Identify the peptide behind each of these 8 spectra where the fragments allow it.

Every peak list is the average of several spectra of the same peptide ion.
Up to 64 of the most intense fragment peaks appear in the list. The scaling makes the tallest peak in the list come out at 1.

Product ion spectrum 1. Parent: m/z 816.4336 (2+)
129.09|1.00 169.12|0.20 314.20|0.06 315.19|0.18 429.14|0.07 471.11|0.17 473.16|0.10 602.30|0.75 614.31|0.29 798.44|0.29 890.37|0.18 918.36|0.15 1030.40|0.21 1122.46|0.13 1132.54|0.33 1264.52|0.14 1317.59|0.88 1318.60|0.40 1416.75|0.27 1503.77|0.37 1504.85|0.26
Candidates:
  KSVGELTEADLEGKR - 90%
What each peak is:
1317.59  y12
602.30  y5
1318.60  y12 isotope
1503.77  y14
614.31  b6
1416.75  y13
1504.85  y14 isotope
1030.40  b10
315.19  b3
471.11  y4-H2O
473.16  a5

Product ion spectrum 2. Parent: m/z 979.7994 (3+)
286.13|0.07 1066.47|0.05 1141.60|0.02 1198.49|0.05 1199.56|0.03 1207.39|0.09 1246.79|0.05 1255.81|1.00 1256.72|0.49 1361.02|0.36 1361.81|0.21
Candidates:
  GC[+57.0215]PLPALVTYRPVWEGGQYEGDDTTR - 60%
What each peak is:
1255.81  y22++
1361.02  y24++
1207.39  y21++
1066.47  y9-H2O
1198.49  y11
1246.79  y22-H2O++
1199.56  y11 isotope
1141.60  y10

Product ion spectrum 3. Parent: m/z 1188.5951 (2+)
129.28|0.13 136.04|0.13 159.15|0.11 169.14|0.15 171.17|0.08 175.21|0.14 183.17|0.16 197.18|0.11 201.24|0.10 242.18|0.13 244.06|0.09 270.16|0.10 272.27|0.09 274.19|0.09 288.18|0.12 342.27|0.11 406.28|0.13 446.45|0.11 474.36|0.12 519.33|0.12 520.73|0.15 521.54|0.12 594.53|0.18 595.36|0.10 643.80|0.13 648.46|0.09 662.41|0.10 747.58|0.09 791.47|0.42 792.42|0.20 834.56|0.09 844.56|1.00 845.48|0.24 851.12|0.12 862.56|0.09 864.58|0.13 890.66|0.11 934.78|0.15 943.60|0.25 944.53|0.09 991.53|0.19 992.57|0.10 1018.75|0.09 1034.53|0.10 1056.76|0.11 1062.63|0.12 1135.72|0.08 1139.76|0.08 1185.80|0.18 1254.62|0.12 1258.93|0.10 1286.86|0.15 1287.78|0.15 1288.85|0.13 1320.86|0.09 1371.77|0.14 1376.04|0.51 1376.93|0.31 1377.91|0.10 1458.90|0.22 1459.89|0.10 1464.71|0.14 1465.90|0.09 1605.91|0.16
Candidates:
  GIAAQDSGAFSWEIVPVEISSGR - 99%
What each peak is:
844.56  y8
943.60  y9
845.48  y8 isotope
1458.90  y13
1185.80  y11
1605.91  y14
1371.77  y12
175.21  y1
406.28  y4
242.18  b3
519.33  y5
159.15  immonium W
1056.76  y10
1459.89  y13 isotope
747.58  y7
648.46  y6
944.53  y9 isotope
171.17  b2

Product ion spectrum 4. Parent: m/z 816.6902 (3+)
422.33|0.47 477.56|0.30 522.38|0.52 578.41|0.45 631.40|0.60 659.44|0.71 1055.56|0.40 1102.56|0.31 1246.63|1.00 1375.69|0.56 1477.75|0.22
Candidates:
  HGGASNAFTETEYTC[+57.0215]YHFEVK - 90%
What each peak is:
1246.63  y9
659.44  y5
1375.69  y10
522.38  y4
422.33  b9++

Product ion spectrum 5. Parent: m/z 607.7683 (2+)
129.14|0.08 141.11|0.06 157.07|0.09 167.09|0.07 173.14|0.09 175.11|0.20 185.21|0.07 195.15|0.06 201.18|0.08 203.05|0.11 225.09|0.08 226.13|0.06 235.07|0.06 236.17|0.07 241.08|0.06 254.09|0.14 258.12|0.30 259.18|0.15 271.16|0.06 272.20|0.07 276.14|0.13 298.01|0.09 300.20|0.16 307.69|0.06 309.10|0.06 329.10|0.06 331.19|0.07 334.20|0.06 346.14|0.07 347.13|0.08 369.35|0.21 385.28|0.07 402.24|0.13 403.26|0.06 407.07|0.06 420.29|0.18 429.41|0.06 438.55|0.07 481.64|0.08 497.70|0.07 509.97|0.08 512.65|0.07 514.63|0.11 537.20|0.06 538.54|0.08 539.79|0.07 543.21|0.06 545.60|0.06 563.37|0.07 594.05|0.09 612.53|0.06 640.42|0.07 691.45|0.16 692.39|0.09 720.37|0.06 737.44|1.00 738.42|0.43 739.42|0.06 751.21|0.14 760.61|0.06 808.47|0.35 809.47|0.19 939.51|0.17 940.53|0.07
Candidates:
  GSMMAPSYNTR - 99%
What each peak is:
737.44  y6
738.42  y6 isotope
808.47  y7
258.12  b3-H2O
369.35  y6++
175.11  y1
809.47  y7 isotope
939.51  y8
276.14  b3 or y2
157.07  y1-H2O
640.42  y5
940.53  y8 isotope
720.37  y6-NH3
407.07  b4

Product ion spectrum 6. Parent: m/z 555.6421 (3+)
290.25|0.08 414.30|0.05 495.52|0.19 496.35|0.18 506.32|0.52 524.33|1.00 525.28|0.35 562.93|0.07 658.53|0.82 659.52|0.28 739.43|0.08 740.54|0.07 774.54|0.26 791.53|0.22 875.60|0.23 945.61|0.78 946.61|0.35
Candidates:
  HLSWPVATDILSGLR - 90%
What each peak is:
524.33  b4
658.53  y6
945.61  y9
506.32  b4-H2O
525.28  b4 isotope
946.61  y9 isotope
659.52  y6 isotope
791.53  b7
495.52  b9-H2O++
414.30  y4-H2O

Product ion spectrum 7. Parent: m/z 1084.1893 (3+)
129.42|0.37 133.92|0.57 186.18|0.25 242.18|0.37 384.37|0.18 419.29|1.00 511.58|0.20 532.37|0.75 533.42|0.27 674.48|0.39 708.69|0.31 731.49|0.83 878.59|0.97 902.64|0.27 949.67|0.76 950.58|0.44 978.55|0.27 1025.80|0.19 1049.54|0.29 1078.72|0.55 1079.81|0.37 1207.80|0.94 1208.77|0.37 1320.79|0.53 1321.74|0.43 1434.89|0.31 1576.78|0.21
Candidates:
  GTDDGGM[+15.9949]EQAAGQLSAALQLLEEAFAQLSQGK - 90%
What each peak is:
419.29  y4
878.59  y8
1207.80  y11
731.49  y7
949.67  y9
532.37  y5
1078.72  y10
1320.79  y12
950.58  y9 isotope
1321.74  y12 isotope
674.48  b14++
1208.77  y11 isotope
1079.81  y10 isotope
1434.89  b15
1049.54  b11
978.55  b10
533.42  y5 isotope
186.18  y2-H2O
1576.78  b17

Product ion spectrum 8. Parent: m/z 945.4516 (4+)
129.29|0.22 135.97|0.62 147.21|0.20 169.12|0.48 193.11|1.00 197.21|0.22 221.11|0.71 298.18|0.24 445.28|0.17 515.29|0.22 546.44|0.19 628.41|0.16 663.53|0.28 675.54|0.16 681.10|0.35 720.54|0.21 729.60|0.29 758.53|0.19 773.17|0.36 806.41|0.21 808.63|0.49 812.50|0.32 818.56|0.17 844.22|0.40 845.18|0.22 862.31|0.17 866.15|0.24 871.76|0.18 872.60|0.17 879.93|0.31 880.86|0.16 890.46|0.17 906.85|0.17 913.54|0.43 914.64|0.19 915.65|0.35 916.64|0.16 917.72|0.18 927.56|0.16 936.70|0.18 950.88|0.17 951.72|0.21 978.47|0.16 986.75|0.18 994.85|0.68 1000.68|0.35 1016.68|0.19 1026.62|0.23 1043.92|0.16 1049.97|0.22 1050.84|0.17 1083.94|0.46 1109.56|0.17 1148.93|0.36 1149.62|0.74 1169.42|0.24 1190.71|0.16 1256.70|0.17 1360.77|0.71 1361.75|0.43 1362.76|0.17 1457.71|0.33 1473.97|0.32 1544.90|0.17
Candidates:
  GYLPVTTYSC[+57.0215]HYFSN[+0.9840]PGFAAAIGNYLTHETAQVK - 50%
  GYLPVTTYSC[+57.0215]HYFSNPGFAAAIGN[+0.9840]YLTHETAQVK - 45%
The fragments leave the site open.
What each peak is (best match):
193.11  a2
1149.62  y31+++
1360.77  y12
221.11  b2
994.85  y19++
135.97  immonium Y
808.63  y15++
1083.94  y29+++
1361.75  y12 isotope
913.54  y8
844.22  y16++
773.17  y14++
681.10  y12++
1473.97  y13
812.50  y7
879.93  y24+++
663.53  y19+++
1169.42  y22++
1026.62  y9
147.21  y1
546.44  y5
1016.68  y27+++
914.64  y8 isotope
917.72  y17++
445.28  y4
1544.90  y14
675.54  y6

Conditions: Sampled organism(s): Zea mays. Fragmented by HCD. Low-resolution MS/MS; allow 0.5 m/z on fragment masses.